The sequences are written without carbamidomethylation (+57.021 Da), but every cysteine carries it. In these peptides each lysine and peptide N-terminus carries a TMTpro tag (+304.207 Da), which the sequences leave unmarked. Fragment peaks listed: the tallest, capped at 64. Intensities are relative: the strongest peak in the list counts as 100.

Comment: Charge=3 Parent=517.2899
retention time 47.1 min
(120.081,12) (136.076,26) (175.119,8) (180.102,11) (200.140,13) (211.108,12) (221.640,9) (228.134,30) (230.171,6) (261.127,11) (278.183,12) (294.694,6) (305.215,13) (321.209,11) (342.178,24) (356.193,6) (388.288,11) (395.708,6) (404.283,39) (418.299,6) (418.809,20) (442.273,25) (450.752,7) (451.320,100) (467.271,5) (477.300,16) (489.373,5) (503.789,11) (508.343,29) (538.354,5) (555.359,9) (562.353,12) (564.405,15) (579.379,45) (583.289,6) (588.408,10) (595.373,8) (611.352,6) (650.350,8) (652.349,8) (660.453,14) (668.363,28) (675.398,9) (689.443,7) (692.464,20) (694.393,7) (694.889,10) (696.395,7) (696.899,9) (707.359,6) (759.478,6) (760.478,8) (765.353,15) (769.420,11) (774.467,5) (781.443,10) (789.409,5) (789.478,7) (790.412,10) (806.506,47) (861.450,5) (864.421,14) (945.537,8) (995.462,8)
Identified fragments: {"451.32": "y1 +K", "508.34": "y2 +G", "769.42": "y4 +TC", "668.36": "b3 +DFT", "781.44": "b4 +I", "650.35": "b3-H2O", "120.08": "imm. F", "305.22": "tag ion"}
Ranking:
- DFTITCGK - 75%
- VFTEGTCK - 5%
The fragments do not clearly separate these candidates.

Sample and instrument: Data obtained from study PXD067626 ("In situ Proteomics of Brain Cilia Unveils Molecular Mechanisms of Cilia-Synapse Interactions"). The specimen is from Mus musculus. Experimental condition: extract: streptavidin-enriched biotinylated proteins; fraction: fraction 7. Cleavage enzyme: trypsin. Fragmentation used: HCD.